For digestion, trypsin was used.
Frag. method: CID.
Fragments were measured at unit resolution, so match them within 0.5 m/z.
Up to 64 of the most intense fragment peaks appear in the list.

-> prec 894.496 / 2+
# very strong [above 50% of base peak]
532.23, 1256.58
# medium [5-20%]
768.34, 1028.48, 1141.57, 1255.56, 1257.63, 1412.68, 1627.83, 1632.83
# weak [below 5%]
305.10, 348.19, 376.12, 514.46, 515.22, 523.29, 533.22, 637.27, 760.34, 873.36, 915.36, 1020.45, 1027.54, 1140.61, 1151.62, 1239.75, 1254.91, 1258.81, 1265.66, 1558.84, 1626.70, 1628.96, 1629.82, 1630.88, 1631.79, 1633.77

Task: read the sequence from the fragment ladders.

From precursor m/z 894.496 and charge 2+, the neutral mass comes to 1786.977 Da.

y series | from C-terminus | start H2O + H+ (19.018):
y? 532.23: +513.21 = residues not identified by this step
y? 760.34: +228.11 = a mass that would fit D + L/I, or E + V, or M + P, or N + N
y? 873.36: +113.02 = L/I
y? 1020.45: +147.09 = F
y? 1151.62: +131.17 = M
y? 1265.66: +114.04 = N
y? 1412.68: +147.02 = F
What is left from the last y ion to MH+: 375.30 = A with the terminal +304.21

b ions, from the N-terminus, starting at a proton (1.007):
b1 376.12: +375.11 = A with the terminal +304.21
b2 523.29: +147.17 = F
b3 637.27: +113.98 = N
b4 768.34: +131.07 = M
b5 915.36: +147.02 = F
b6 1028.48: +113.12 = L/I
b7 1141.57: +113.09 = L/I
b8 1256.58: +115.01 = D
Subtracting water and the last b ion from MH+: 513.39 = residues not identified by this step

These singly charged ions give only part of the sequence: [+304.2054]-AFNMFLLD[513.21 Da]. Any L could be I.

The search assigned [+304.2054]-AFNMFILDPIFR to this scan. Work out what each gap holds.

PIFR accounts for the 513.21 gap (calc. 513.306).
Calculated mass 1786.975 Da; observed 1786.977 Da.

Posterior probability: 99%
Explained peaks:
1256.58  b8
532.23  y4
1028.48  b6
1257.63  b8 isotope
1412.68  y11
1141.57  b7
768.34  b4
915.36  b5
533.22  y4 isotope
637.27  b3
515.22  y4-NH3
1020.45  y8
376.12  b1
305.10  y2-NH3
873.36  y7
1265.66  y10
760.34  y6
523.29  b2
1151.62  y9
348.19  a1